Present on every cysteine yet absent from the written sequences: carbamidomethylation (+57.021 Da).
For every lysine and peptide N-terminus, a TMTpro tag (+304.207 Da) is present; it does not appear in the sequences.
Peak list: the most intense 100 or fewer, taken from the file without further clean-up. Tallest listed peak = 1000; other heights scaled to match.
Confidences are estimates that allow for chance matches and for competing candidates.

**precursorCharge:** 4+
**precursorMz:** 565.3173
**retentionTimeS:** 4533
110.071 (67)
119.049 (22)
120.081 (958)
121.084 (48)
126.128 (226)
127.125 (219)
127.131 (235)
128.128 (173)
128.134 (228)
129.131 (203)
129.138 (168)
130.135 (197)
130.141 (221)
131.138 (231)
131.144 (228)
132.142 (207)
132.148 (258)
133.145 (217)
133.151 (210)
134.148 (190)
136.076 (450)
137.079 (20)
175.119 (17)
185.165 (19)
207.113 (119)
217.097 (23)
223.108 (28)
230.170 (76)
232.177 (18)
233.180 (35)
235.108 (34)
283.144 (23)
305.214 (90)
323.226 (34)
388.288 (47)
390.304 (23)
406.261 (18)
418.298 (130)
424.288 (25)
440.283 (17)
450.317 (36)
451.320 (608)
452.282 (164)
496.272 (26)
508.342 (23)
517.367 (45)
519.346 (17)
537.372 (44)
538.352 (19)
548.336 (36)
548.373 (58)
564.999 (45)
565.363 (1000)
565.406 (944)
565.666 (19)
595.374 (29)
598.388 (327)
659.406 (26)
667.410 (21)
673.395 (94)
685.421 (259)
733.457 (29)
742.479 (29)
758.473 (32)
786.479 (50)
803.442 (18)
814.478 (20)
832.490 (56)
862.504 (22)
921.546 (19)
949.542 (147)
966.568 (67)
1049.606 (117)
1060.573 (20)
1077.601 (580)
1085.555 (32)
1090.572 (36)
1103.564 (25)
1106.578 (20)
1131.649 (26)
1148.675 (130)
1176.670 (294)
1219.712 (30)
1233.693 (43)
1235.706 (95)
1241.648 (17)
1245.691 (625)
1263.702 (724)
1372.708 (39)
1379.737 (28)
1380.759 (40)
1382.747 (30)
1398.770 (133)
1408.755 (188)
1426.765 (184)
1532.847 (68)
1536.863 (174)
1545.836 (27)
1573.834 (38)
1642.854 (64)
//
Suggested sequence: RPDIYQVSYFSFK
ID confidence: very strong, 99%
Mods: only the fixed ones
Chemical formula: C95[13C]14H162N20[15N]4O27
Theoretical neutral mass: 2257.2392 Da
Error: +0.4 ppm
Matched intensity: 72%
Bonds covered: 10 of 12
Precursor neutral mass: 2257.240 Da
Explained peaks:
- 120.081: Imm-F
- 121.084: Imm-F isotope
- 126.128: reporter ion
- 127.125: reporter ion
- 127.131: reporter ion
- 128.128: reporter ion
- 128.134: reporter ion
- 129.131: reporter ion
- 129.138: reporter ion
- 130.135: reporter ion
- 130.141: reporter ion
- 131.138: reporter ion
- 131.144: reporter ion
- 132.142: reporter ion
- 132.148: reporter ion
- 133.145: reporter ion
- 133.151: reporter ion
- 134.148: reporter ion
- 136.076: Imm-Y
- 137.079: Imm-Y isotope
- 207.113: internal FS-28
- 217.097: internal FS-18
- 235.108: internal FS
- 305.214: intact tag
- 451.320: y(1)
- 598.388: y(2)
- 667.410: y(3)-18
- 673.395: b(3)
- 685.421: y(3)
- 786.479: b(4)
- 814.478: y(4)-18
- 832.490: y(4)
- 921.546: a(5)
- 949.542: b(5)
- 1049.606: a(6)
- 1060.573: b(6)-17
- 1077.601: b(6)
- 1148.675: a(7)
- 1176.670: b(7)
- 1235.706: a(8)
- 1245.691: b(8)-18
- 1263.702: b(8)
- 1398.770: a(9)
- 1408.755: b(9)-18
- 1426.765: b(9)
- 1545.836: a(10)
- 1573.834: b(10)
- 1642.854: b(11)-18

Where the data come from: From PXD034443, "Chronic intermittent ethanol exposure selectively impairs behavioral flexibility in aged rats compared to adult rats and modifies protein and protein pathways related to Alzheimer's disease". Taxon: Rattus norvegicus. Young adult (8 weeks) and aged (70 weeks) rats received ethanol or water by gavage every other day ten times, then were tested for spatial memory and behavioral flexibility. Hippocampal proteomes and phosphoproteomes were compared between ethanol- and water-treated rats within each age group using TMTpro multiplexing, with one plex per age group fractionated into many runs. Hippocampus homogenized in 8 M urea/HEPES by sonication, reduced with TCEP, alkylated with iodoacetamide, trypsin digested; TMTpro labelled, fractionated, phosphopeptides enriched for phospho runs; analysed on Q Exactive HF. Experimental condition: material: hippocampus; time: young adult (8 weeks old at start); tmt mix: ethanol gavage and water gavage rats; fraction: 17. Enzyme: trypsin. The measurements were made on Q Exactive HF.